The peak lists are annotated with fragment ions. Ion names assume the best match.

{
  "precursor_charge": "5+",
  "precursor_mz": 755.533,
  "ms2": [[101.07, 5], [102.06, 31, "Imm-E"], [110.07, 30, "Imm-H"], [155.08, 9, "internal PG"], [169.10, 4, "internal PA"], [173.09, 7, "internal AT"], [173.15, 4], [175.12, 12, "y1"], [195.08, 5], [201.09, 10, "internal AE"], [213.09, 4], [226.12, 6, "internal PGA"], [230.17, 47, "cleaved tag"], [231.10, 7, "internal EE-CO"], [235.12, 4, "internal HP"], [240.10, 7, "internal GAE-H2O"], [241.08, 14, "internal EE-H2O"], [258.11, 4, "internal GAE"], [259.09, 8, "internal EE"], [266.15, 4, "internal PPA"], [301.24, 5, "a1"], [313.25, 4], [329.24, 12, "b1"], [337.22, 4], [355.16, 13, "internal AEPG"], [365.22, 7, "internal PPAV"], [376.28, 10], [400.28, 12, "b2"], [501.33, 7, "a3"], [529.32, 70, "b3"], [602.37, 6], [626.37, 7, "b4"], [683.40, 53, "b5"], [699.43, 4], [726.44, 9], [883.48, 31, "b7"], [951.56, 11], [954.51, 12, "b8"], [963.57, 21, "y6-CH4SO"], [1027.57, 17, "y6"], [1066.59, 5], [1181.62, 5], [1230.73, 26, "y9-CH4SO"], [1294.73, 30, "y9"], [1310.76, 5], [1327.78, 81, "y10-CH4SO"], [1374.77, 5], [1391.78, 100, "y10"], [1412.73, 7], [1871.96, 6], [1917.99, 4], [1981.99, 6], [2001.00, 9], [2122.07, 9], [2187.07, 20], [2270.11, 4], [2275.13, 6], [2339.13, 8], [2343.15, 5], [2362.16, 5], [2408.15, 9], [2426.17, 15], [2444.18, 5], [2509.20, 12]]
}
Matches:
1) [+229.1629]-VAEPGAEATS[+79.9663]STGEES[+79.9663]GS[+79.9663]EHPPAVPM[+15.9949]HNK[+229.1629]R | 0.10
2) [+229.1629]-VAEPGAEATS[+79.9663]S[+79.9663]TGEES[+79.9663]GSEHPPAVPM[+15.9949]HNK[+229.1629]R | 0.10
3) [+229.1629]-VAEPGAEATS[+79.9663]S[+79.9663]TGEESGS[+79.9663]EHPPAVPM[+15.9949]HNK[+229.1629]R | 0.05
4) [+229.1629]-VAEPGAEATSS[+79.9663]TGEES[+79.9663]GS[+79.9663]EHPPAVPM[+15.9949]HNK[+229.1629]R | 0.05
5) none of these | 0.70

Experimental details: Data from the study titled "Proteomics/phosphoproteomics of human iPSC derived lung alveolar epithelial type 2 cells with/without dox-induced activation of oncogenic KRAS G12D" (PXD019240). Sampled organism(s): Homo sapiens. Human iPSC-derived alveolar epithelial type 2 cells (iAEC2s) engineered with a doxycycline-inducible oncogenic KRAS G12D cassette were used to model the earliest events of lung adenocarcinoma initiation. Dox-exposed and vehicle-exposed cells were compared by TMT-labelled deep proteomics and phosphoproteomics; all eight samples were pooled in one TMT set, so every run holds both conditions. Conditions of this sample: strain: iPSC line with NKX2-1 GFP and SFTPC tdTomato reporters; material: iPSC-derived alveolar epithelial type 2 cells; genotype: doxycycline-inducible KRAS G12D in AAVS1; extract: phosphopeptide enrichment; tmt mix: doxycycline vs vehicle. The digest was prepared with trypsin. Analysis was carried out on Q Exactive HF-X. Multiply charged fragments may be listed at their singly charged m/z, since the data were charge-deconvoluted.